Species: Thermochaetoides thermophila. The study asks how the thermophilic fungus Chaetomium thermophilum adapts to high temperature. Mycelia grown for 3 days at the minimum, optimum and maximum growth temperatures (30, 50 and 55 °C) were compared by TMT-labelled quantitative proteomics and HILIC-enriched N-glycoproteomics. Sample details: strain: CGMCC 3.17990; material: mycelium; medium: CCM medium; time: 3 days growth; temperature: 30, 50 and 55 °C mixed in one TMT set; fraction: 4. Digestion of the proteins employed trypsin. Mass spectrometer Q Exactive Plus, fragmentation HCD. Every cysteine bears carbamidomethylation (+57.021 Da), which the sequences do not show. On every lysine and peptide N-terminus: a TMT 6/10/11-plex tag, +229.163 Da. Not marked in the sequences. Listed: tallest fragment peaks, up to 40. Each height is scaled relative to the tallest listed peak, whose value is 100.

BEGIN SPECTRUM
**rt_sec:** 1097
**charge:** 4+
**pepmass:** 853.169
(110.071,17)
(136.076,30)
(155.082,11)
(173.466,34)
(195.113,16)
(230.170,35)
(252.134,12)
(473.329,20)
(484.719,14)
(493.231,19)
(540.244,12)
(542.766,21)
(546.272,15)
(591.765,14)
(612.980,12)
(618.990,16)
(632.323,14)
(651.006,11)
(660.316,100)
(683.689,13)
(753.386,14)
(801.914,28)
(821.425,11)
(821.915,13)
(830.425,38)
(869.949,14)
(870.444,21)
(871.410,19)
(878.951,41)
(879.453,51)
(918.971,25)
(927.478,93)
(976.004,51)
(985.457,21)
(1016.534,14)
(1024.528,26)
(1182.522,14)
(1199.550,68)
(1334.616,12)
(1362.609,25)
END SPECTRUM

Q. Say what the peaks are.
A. 473.329 is y2 | 1016.534 is y7 | 753.386 is y12²⁺ | 801.914 is y13²⁺ | 830.425 is y14²⁺ | 878.951 is y15²⁺ | 927.478 is y16²⁺ | 976.004 is y17²⁺ | 651.006 is y17³⁺ | 1024.528 is y18²⁺ | 546.272 is b3 | 660.316 is b4 | 871.410 is b6 | 985.457 is b7 | 1199.550 is b9 | 1362.609 is b10 | 821.425 is y14-H2O²⁺ | 821.915 is y14-NH3²⁺ | 869.949 is y15-H2O²⁺ | 870.444 is y15-NH3²⁺ | 918.971 is y16-NH3²⁺ | 1182.522 is b9-NH3 | 632.323 is a4 | 1334.616 is a10 | 155.082 is int. PG | 195.113 is int. PP | 252.134 is int. PPG | 540.244 is int. PNNVD | 110.071 is Imm-H | 136.076 is Imm-Y | 230.170 is cleaved tag | 879.453 is y15²⁺ M+1

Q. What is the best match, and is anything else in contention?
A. DSNNPNNVDYPPPPGPPPSHANSNNNKP
Assignment confidence: secure
Lower-ranked matches: none

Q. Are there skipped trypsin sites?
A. None present.

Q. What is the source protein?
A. Uncharacterized protein (CTHT_0054550, G0SBR8, Chaetomium thermophilum), residues 143 to 170.

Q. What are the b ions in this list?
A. b3, b4, b6, b7, b9 and b10.